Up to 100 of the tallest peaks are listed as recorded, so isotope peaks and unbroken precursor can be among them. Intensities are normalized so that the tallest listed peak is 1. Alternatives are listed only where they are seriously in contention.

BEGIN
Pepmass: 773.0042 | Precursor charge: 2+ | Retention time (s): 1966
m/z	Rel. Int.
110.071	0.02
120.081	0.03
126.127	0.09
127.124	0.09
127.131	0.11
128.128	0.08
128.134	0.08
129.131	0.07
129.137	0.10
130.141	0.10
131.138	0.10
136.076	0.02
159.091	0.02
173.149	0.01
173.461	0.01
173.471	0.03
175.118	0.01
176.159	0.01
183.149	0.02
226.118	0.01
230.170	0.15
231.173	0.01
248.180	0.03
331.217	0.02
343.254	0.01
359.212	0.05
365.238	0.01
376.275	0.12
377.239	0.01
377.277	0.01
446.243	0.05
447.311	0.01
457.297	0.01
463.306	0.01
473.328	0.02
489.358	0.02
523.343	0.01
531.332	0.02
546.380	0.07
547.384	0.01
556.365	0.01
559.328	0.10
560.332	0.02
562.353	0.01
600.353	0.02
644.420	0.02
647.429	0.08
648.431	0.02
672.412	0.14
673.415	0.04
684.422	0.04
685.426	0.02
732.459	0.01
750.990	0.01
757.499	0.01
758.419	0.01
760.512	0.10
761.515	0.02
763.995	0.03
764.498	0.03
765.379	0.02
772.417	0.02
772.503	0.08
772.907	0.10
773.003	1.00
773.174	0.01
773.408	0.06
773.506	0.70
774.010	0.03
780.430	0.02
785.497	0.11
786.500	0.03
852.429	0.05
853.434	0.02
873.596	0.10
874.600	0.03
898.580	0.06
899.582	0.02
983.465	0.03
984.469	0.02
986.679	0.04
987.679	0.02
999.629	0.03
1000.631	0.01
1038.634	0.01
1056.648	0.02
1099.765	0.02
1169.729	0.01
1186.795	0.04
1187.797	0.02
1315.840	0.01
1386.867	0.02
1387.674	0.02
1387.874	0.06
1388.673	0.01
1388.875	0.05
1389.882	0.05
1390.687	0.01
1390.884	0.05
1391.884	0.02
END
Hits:
1) (+229.16)-ESLIILTGLK(+229.16)	99%
Modified residues: a TMT 6/10/11-plex tag on the N-terminus and a TMT 6/10/11-plex tag on K10 | Theoretical neutral mass: 1543.9955 Da | Explained intensity: 79% | Bond coverage: 9 of 9 | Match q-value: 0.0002 | Order taken from the database: none
Peak identities: 773.003 parent 2+, 773.506 parent 2+ 13C, 230.170 tag ion, 672.412 b4, 376.275 y1, 127.131 reporter ion, 785.497 b5, 129.137 reporter ion, 130.141 reporter ion, 131.138 reporter ion, 559.328 b3, 760.512 y5, 873.596 y6, 126.127 reporter ion, 127.124 reporter ion, 128.128 reporter ion, 128.134 reporter ion, 647.429 y4, 129.131 reporter ion, 546.380 y3, 898.580 b6, 359.212 b1, 446.243 b2, 986.679 y7, 673.415 b4 13C, 1186.795 y9, 874.600 y6 13C, 786.500 b5 13C, 763.995 parent-H2O 2+, 999.629 b7, 774.010 parent 2+ 13C2, 764.498 parent-H2O 2+ 13C, 761.515 y5 13C, 531.332 a3, 489.358 y2, 899.582 b6 13C, 1099.765 y8, 648.431 y4 13C, 1056.648 b8, 987.679 y7 13C, 644.420 a4, 331.217 a1, 1187.797 y9 13C, 560.332 b3 13C, 1000.631 b7 13C, 377.277 y1 13C, 1169.729 b9, 231.173 tag ion 13C, 547.384 y3 13C, 1038.634 b8-H2O, 757.499 a5

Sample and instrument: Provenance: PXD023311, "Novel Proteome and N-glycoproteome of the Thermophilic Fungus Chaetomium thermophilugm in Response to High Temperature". The origin of the sample is Thermochaetoides thermophila. Recorded for this sample: strain: CGMCC 3.17990; material: mycelium; medium: CCM medium; time: 3 days growth; temperature: 30, 50 and 55 °C mixed in one TMT set; fraction: 3. The proteins underwent trypsin digestion. These are HCD spectra acquired on Q Exactive Plus.